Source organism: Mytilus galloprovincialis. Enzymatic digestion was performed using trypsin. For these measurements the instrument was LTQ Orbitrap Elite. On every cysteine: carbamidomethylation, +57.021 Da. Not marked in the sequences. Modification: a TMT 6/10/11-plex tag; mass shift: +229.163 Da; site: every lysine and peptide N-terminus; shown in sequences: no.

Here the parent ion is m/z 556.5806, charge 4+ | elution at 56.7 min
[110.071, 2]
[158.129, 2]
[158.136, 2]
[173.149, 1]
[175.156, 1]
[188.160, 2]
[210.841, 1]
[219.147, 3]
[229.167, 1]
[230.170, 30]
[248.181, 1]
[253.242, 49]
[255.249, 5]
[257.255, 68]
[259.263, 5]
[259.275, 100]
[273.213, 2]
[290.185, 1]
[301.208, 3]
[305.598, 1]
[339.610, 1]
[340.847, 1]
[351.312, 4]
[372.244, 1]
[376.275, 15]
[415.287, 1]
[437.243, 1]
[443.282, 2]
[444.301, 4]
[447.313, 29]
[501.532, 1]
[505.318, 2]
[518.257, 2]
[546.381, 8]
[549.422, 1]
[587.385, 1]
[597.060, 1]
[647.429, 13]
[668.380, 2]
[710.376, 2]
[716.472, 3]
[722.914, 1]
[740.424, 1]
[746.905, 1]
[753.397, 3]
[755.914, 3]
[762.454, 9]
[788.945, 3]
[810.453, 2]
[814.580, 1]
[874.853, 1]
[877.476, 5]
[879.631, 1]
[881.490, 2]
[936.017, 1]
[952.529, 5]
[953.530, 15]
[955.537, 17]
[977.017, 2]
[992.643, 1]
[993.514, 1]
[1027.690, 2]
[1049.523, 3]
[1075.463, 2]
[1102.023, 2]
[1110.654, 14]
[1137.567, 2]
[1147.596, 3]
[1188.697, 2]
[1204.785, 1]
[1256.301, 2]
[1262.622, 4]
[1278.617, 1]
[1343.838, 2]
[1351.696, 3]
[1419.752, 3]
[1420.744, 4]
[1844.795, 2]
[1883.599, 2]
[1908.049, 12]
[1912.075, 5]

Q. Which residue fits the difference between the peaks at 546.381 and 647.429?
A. Observed 101.048, residue mass 101.048, matched to threonine (T).

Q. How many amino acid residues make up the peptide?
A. Number of residues: 12.

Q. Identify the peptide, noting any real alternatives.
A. KETKGDDDTVAK
Estimated confidence: 0.99

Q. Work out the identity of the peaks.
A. 230.170 = tag ion; 376.275 = y1+; 447.313 = y2+; 546.381 = y3+; 647.429 = y4+; 716.472 = b2+; 722.914 = b7-NH3++; 762.454 = y5+; 788.945 = b8++; 877.476 = y6+; 1049.523 = y8+

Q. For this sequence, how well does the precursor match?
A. The theoretical value, m/z 556.5805, yields a relative error of +0.2 ppm.

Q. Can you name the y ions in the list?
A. y1, y2, y3, y4, y5, y6 and y8.

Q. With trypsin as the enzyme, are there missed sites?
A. 2, after K1 and K4.

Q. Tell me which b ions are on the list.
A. b2 and b8.